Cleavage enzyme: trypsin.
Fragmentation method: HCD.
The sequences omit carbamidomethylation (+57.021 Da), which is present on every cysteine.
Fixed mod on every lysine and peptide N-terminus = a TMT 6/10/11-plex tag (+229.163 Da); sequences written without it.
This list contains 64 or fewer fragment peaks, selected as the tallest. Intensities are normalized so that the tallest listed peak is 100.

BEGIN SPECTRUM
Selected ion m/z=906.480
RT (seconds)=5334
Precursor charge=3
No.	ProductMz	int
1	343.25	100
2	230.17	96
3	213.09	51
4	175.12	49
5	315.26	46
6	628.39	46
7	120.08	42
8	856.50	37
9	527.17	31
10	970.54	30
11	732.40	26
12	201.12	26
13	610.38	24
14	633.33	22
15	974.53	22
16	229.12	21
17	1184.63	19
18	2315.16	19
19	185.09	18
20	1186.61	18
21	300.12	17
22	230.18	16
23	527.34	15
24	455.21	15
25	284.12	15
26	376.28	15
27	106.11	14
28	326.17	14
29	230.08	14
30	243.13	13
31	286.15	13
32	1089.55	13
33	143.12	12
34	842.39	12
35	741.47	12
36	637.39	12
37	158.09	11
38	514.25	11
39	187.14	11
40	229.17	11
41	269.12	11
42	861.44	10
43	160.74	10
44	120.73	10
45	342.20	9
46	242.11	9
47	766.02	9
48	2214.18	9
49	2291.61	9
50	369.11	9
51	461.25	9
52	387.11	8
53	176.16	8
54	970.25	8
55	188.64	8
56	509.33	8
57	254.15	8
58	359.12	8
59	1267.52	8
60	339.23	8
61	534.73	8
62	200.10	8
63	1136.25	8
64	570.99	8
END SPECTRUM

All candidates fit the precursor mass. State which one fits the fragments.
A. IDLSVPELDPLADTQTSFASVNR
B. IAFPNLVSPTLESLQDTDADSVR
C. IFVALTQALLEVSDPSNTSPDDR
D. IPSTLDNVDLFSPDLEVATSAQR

IPSTLDNVDLFSPDLEVATSAQR, candidate D. A count of matched b and y ions gives 2 for A, 2 for B, 2 for C and 15 for D.

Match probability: 99%
What each peak is: 120.08 [immonium F]; 158.09 [y1-NH3]; 175.12 [y1]; 185.09 [int PS]; 200.10 [int AQ]; 201.12 [int LD-CO]; 213.09 [int PD]; 229.12 [int LD]; 230.08 [int DN]; 230.17 [whole tag]; 243.13 [int LE]; 286.15 [y2-NH3]; 300.12 [int SPD]; 315.26 [a1]; 326.17 [int PDL]; 342.20 [int LEV]; 343.25 [b1]; 455.21 [int PDLE]; 461.25 [y4]; 509.33 [b3-H2O]; 514.25 [int PSTLD]; 527.34 [b3]; 610.38 [b4-H2O]; 628.39 [b4]; 633.33 [y6]; 732.40 [y7]; 741.47 [b5]; 856.50 [b6]; 861.44 [y8]; 970.54 [b7]; 974.53 [y9]; 1089.55 [y10]; 1184.63 [b9]; 1186.61 [y11]